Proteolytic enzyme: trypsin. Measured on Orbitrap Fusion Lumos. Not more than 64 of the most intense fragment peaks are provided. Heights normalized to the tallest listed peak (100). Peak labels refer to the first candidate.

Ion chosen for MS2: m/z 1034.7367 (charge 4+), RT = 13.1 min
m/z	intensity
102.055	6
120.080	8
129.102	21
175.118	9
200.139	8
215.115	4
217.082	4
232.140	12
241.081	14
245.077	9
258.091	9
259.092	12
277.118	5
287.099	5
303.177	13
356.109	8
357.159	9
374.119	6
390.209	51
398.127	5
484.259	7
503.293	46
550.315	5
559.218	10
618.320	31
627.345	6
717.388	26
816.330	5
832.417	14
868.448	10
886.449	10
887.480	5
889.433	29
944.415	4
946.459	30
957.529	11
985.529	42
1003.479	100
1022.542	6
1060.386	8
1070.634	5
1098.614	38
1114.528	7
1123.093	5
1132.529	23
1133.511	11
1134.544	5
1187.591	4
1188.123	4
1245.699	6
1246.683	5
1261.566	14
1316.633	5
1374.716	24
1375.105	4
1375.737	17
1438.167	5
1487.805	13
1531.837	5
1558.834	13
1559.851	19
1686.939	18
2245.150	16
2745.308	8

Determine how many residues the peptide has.
Residue count: 38.

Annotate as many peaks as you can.
ion	m/z
y1	175.12
y2	232.14
y3	303.18
y4	390.21
y5	503.29
y6	618.32
y7	717.39
y8	832.42
y9	889.43
y10	946.46
y11	1003.48
y12	1132.53
y13	1261.57
b5	627.35
b9	985.53
b10	1098.61
b12	1374.72
b13	1487.81
b14	1558.83
b15	1686.94
b20	2245.15
b20++	1123.09
b25++	1438.17
y2-NH3	215.12
b8-H2O	868.45
b9-H2O++	484.26
a9	957.53
int. AK	200.14
int. ED-CO	217.08
int. EE-H2O	241.08
int. ED	245.08
int. PC[Carbamidomethyl]	258.09
int. EE	259.09
int. FE	277.12
int. GGGD	287.10
int. EED-H2O	356.11
int. PC[Carbamidomethyl]V	357.16
int. EED	374.12
int. PC[Carbamidomethyl]VSD	559.22
Imm-E	102.06
Imm-F	120.08

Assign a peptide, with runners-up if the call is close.
IRDLETGTVLFEIAKPC[Carbamidomethyl]VSDQEEDEEEGGGDVDISAGR [near certain, 99%]

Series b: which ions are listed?
b5, b9, b10, b12, b13, b14, b15, b20 and b25.

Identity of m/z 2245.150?
m/z 2245.150 is b20: the first 20 residues (IRDLETGTVLFEIAKPCVSD), charge 1+.

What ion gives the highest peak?
The peak at m/z 1003.479 is the ion y11, which here means the last 11 residues (GGGDVDISAGR), charge 1+.